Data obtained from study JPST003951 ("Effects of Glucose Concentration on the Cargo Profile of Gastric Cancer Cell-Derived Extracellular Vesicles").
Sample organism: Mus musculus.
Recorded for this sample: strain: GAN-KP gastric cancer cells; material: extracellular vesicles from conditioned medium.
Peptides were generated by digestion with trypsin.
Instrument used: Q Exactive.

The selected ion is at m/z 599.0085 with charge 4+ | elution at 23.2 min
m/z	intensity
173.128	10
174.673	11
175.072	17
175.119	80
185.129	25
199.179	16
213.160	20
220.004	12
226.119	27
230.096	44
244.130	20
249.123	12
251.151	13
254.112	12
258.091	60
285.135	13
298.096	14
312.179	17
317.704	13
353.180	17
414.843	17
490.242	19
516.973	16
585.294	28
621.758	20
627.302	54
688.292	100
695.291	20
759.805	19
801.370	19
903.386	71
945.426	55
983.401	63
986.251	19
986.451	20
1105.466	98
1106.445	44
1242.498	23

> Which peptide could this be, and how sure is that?
GVSSPC[Carbamidomethyl]SSLEFHC[Carbamidomethyl]GSSEC[Carbamidomethyl]IHR (confident, 99%)

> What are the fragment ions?
688.292 y17 3+, 1105.466 y9, 175.119 y1, 903.386 y15 2+, 983.401 y16 2+, 258.091 internal PC[Carbamidomethyl], 945.426 y8, 230.096 internal PC[Carbamidomethyl]-CO, 585.294 y4, 226.119 b3-H2O, 1242.498 y10, 695.291 y11 2+, 244.130 b3, 621.758 y10 2+, 759.805 y12 2+, 801.370 y6, 414.843 y10 3+, 312.179 y2, 175.072 internal SS, 298.096 internal HC[Carbamidomethyl], 251.151 internal IH, 285.135 internal FH